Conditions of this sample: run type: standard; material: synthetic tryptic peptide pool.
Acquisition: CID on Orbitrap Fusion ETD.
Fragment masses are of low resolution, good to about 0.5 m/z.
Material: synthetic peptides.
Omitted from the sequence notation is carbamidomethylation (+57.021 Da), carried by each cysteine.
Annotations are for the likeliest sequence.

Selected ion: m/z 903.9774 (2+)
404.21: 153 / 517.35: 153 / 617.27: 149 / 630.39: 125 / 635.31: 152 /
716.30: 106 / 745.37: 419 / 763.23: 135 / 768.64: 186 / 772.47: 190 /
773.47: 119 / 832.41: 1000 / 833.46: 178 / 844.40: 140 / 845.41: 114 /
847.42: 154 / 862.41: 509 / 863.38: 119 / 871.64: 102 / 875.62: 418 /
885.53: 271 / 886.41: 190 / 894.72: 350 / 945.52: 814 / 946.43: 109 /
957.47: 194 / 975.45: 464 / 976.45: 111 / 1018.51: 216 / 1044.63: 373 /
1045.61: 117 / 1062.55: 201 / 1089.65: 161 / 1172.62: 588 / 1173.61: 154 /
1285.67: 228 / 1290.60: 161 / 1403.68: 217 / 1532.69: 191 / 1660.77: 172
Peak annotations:
| m/z | ion |
|---|---|
| 404.21 | y(4) |
| 517.35 | y(5) |
| 617.27 | b(6)-H2O |
| 630.39 | y(6) |
| 635.31 | b(6) |
| 745.37 | y(7) |
| 763.23 | b(7) |
| 832.41 | y(8) |
| 833.46 | y(8) M+1 |
| 844.40 | b(8)-H2O |
| 862.41 | b(8) |
| 863.38 | b(8) M+1 |
| 875.62 | y(16)^2 |
| 894.72 | parent-H2O^2 |
| 945.52 | y(9) |
| 946.43 | y(9) M+1 |
| 957.47 | b(9)-H2O |
| 975.45 | b(9) |
| 976.45 | b(9) M+1 |
| 1044.63 | y(10) |
| 1045.61 | y(10) M+1 |
| 1062.55 | b(10) |
| 1172.62 | y(11) |
| 1173.61 | y(11) M+1 |
| 1285.67 | y(12) |
| 1290.60 | b(12) |
| 1403.68 | b(13) |
| 1532.69 | b(14) |
| 1660.77 | b(16) |
Sequence: GATEYIQVLSDLLEGAK (99%)
Modifications: none | Calculated mass: 1805.9411 Da | Mass error: -0.5 ppm | Explained intensity: 82% | Bonds covered: 12 of 16 | Observed mass: 1805.940 Da